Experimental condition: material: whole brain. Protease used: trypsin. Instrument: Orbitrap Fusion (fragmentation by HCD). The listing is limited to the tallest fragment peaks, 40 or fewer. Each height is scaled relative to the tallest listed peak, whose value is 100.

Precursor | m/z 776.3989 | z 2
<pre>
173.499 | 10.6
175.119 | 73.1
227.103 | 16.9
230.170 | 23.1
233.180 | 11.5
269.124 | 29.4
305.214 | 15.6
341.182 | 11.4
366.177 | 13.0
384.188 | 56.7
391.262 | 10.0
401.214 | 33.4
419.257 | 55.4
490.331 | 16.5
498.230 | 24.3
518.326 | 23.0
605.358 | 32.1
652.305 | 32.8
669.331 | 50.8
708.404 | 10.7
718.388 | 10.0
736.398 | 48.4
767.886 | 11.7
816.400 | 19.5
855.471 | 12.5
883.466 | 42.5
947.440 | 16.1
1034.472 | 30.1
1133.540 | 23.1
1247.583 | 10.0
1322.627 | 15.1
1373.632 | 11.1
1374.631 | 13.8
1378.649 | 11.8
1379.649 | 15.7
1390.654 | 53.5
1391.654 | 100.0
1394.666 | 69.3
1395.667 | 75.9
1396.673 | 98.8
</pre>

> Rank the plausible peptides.
(tmtpro)-NVSMFPGNPER [high]

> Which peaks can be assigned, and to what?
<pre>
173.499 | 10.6 unknown
175.119 | 73.1 y1
227.103 | 16.9 int PE
230.170 | 23.1 unknown
233.180 | 11.5 unknown
269.124 | 29.4 int PGN
305.214 | 15.6 whole tag
341.182 | 11.4 unknown
366.177 | 13.0 int PGNP
384.188 | 56.7 y3-NH3
391.262 | 10.0 a1
401.214 | 33.4 y3
419.257 | 55.4 b1
490.331 | 16.5 a2
498.230 | 24.3 y4-NH3
518.326 | 23.0 b2
605.358 | 32.1 b3
652.305 | 32.8 y6-NH3
669.331 | 50.8 y6
708.404 | 10.7 a4
718.388 | 10.0 b4-H2O
736.398 | 48.4 b4
767.886 | 11.7 parent-NH3++
816.400 | 19.5 y7
855.471 | 12.5 a5
883.466 | 42.5 b5
947.440 | 16.1 y8
1034.472 | 30.1 y9
1133.540 | 23.1 y10
1247.583 | 10.0 unknown
1322.627 | 15.1 unknown
1373.632 | 11.1 unknown
1374.631 | 13.8 unknown
1378.649 | 11.8 unknown
1379.649 | 15.7 unknown
1390.654 | 53.5 unknown
1391.654 | 100.0 unknown
1394.666 | 69.3 unknown
1395.667 | 75.9 unknown
1396.673 | 98.8 unknown
</pre>

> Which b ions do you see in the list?
b1, b2, b3, b4 and b5.

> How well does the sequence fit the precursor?
The deviation from the calculated m/z of 776.3991 is -0.2 ppm.